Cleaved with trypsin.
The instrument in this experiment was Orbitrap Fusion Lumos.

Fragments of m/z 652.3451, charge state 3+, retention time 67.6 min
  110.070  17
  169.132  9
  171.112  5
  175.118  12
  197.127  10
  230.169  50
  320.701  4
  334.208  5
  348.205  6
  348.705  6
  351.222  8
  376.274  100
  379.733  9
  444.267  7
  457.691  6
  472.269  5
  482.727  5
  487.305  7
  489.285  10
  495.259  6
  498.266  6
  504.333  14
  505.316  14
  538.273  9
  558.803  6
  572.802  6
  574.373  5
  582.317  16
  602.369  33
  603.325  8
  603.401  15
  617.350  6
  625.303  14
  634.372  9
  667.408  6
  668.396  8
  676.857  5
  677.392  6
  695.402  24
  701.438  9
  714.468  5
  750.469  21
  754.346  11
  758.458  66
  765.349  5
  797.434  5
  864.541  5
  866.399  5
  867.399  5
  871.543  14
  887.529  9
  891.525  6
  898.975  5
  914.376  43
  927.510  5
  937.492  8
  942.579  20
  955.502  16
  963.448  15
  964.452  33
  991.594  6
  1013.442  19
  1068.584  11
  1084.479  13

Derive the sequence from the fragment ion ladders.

The neutral mass is 1954.013 Da for the 3+ precursor at m/z 652.3451.

y series, C-terminal end first, starting from the mass of water plus a proton (19.018):
y1 175.118: +156.100 = R
y? 538.273: +363.155 = unidentified residues
y? 625.303: +87.030 = S
y? 754.346: +129.043 = E
y? 914.376: +160.030 = C(+57.02)
y? 1013.442: +99.066 = V
y? 1084.479: +71.037 = A
Mass difference, last y ion to MH+: 870.54 = unidentified residues

b series, read from the N-terminus, starting from a proton (1.007):
b? 489.285: +488.278 = a gap that may be C(+57.02) + V, or M + Q, after taking off the terminal +229.16 (this step gives no order)
b? 602.369: +113.084 = L/I
b? 701.438: +99.069 = V
b? 758.458: +57.020 = G
b? 871.543: +113.085 = L/I
b? 942.579: +71.036 = A

That gives [gap 488.278]LVGLAVC[Carbamidomethyl]ES[gap 363.155]R; these steps do not settle the rest. Each L may be isoleucine.

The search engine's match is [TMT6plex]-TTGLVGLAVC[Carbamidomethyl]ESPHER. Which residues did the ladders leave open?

[TMT6plex]-TTG accounts for the 488.278 gap (calc. 488.280).
PHE accounts for the 363.155 gap (calc. 363.154).
Peptide mass: 1954.015 Da (calculated).

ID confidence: secure, 99%
Ion assignments: {"175.118": "y1 +R", "538.273": "y4 +PHE", "625.303": "y5 +S", "754.346": "y6 +E", "914.376": "y7 +C[Carbamidomethyl]", "457.691": "y7++", "1013.442": "y8 +V", "1084.479": "y9 +A", "489.285": "b3 +[TMT6plex]-TTG", "602.369": "b4 +L", "701.438": "b5 +V", "758.458": "b6 +G", "871.543": "b7 +L", "942.579": "b8 +A", "574.373": "a4", "110.070": "imm H", "230.169": "cleaved tag"}
Looks chimeric with: [TMT6plex]-GQGPVEGTIHFVQK[TMT6plex] (3+), giving y1 376.274, b3 472.269, y2 504.333, y3 603.401, y4 750.469, b6 797.434, y5 887.529, b8 955.502, b9 1068.584